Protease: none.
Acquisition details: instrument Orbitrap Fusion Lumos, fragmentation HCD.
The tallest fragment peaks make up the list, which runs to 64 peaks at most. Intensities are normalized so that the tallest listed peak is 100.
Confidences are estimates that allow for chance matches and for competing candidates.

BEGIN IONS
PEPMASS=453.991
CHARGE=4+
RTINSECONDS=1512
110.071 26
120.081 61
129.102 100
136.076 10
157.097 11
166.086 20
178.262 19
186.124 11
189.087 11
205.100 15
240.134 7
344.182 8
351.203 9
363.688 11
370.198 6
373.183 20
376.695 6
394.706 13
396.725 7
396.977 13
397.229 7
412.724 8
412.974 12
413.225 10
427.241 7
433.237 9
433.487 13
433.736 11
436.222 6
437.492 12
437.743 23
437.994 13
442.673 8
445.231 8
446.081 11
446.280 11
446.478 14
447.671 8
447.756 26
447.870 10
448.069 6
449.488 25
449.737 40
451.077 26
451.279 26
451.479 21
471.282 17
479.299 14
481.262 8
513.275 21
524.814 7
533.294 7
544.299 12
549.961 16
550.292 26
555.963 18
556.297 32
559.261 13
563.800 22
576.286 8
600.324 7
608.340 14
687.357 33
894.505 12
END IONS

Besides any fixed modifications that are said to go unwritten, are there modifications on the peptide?
No, nothing to report.

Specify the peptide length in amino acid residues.
Residue count: 15.

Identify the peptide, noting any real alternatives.
SERWKTMSAKEKGKF
Conf.: 99%

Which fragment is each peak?
166.09 y1, 351.20 y3, 479.30 y4, 608.34 y5, 894.51 y8, 447.76 y8++, 513.28 y9++, 563.80 y10++, 373.18 b3, 559.26 b4, 687.36 b5, 344.18 b5++, 394.71 b6++, 549.96 b14+++, 189.09 a2, 449.49 precursor-H2O++++, 449.74 precursor-NH3++++, 471.28 internal RWK, 600.32 internal ERWK, 120.08 Imm-F, 550.29 b14+++ isotope